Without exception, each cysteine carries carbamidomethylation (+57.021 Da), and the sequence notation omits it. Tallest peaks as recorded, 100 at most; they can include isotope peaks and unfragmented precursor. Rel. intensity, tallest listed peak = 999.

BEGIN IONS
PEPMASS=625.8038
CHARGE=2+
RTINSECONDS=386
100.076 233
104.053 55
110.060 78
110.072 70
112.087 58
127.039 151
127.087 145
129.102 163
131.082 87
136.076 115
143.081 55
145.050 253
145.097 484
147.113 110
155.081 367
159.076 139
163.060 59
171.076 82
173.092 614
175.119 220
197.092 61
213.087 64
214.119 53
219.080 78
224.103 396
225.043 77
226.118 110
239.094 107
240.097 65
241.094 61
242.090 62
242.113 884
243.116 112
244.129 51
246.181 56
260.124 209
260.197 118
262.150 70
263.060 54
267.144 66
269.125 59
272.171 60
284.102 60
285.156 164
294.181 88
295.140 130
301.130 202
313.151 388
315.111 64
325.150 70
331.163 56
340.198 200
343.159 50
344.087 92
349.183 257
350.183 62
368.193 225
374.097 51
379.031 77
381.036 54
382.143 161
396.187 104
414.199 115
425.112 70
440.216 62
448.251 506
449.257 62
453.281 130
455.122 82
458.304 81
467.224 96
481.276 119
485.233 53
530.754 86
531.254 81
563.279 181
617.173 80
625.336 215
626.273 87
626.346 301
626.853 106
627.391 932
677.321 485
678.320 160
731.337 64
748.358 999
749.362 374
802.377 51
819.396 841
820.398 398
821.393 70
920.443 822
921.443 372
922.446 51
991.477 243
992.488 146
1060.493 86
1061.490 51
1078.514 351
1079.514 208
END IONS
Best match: ATSATAANDVSSR
Posterior probability: 99%
Other possibilities: none
Modifications: none
Elemental formula: C48H83N17O22
Theoretical neutral mass: 1249.5899 Da
Error: +2.5 ppm
Bonds covered: 11 of 12
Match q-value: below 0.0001
Fragment annotation:
112.09: immonium R-NH3
131.08: int(SA-CO)
143.08: int(AA)
145.10: a2
155.08: b2-H2O
159.08: int(SA)
173.09: b2
175.12: y1
226.12: int(ATA-H2O)
242.11: b3-H2O
243.12: b3-H2O isotope
244.13: int(ATA)
260.12: b3
262.15: y2
313.15: b4-H2O
331.16: b4
349.18: y3
350.18: y3 isotope
414.20: b5-H2O
448.25: y4
449.26: y4 isotope
485.23: b6-H2O
530.75: y11-H2O^2
531.25: y11-H2O^2 isotope
563.28: y5
677.32: y6
678.32: y6 isotope
731.34: y7-NH3
748.36: y7
749.36: y7 isotope
802.38: y8-NH3
819.40: y8
820.40: y8 isotope
920.44: y9
921.44: y9 isotope
922.45: y9 2nd isotope
991.48: y10
992.49: y10 isotope
1060.49: y11-H2O
1061.49: y11-H2O isotope
1078.51: y11
1079.51: y11 isotope

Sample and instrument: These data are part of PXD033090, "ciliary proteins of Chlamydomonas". Sample organism: Chlamydomonas reinhardtii. enzyme=trypsin. Fragmentation was carried out by HCD, with Q Exactive HF as the instrument.